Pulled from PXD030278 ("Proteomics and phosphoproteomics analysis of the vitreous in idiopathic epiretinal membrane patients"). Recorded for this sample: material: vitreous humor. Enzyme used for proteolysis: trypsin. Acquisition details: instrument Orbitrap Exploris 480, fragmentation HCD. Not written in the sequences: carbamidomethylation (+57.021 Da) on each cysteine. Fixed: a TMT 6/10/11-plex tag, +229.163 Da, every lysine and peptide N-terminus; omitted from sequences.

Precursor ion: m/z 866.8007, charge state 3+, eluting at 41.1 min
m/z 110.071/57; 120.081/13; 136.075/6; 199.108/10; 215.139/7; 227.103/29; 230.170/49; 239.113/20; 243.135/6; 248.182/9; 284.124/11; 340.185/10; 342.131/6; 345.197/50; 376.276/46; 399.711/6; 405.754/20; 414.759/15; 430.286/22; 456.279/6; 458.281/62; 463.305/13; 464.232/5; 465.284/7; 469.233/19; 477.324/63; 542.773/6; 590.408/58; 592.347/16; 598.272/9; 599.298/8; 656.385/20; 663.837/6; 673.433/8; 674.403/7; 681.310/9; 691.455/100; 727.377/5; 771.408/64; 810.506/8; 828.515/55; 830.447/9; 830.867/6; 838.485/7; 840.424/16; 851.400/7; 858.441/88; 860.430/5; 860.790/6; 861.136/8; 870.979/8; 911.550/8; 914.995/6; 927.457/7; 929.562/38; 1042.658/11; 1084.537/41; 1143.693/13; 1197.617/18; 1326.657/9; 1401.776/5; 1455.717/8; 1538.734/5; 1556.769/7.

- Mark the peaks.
  376.276 y1, 477.324 y2, 590.408 y3, 691.455 y4, 828.515 y5, 414.759 y5^2, 929.562 y6, 465.284 y6^2, 1143.693 y8, 1401.776 y10, 870.979 y13^2, 345.197 b1, 458.281 b2, 656.385 b4, 771.408 b5, 858.441 b6, 1084.537 b8, 1197.617 b9, 1326.657 b10, 1455.717 b11, 810.506 y5-H2O, 405.754 y5-H2O^2, 911.550 y6-H2O, 456.279 y6-H2O^2, 840.424 b6-H2O, 1538.734 b12-H2O, 430.286 a2, 830.447 a6, 860.790 p-H2O^3, 199.108 PT internal, 215.139 TL internal, 227.103 PE internal, 239.113 TH internal, 243.135 EL internal, 340.185 PEL internal, 469.233 PELE internal, 598.272 PELEE internal, 110.071 imm. H, 230.170 cleaved tag

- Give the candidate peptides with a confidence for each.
  DIPTN(deam)SPELEETLTHTITK - 0.99

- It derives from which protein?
  Kininogen-1 (KNG1, P01042), residues 270 to 288.

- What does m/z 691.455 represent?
  Ion y4 is the peak at m/z 691.455: the last 4 residues (TITK), charge 1+.

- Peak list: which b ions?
  b1, b2, b4, b5, b6, b8, b9, b10 and b11.